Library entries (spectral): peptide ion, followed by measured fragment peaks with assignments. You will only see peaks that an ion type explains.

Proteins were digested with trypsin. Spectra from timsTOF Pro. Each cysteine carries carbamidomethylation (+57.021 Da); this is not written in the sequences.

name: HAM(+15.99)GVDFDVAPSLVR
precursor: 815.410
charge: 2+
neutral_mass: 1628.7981
peak_mz & RelativeIntensity [%] & Ion \\
209.105 & 1 & b2 \\
448.229 & 1 & b5-64 \\
512.227 & 2 & b5 \\
571.360 & 2 & y5 \\
627.253 & 2 & b6 \\
741.461 & 5 & y7 \\
806.880 & 1 & prec-17^2 \\
825.352 & 1 & b8-64 \\
988.419 & 2 & b9 \\
1003.561 & 2 & y9 \\
1118.582 & 6 & y10 \\
1274.677 & 2 & y12 \\
1275.672 & 2 & y12+i \\
1357.713 & 1 & y13-64 \\
1421.717 & 2 & y13 \\
1492.755 & 1 & y14 \\
1629.805 & 100 & prec \\
//
Match confidence: 0.99

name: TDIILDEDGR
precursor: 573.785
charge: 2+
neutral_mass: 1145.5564
peak_mz & RelativeIntensity [%] & Ion \\
330.145 & 5 & y3-17 \\
330.167 & 8 & b3 \\
347.168 & 14 & y3 \\
458.198 & 4 & y4-18 \\
476.215 & 12 & y4 \\
591.238 & 30 & y5 \\
704.319 & 100 & y6 \\
817.405 & 71 & y7 \\
930.490 & 8 & y8 \\
//
Match confidence: 0.99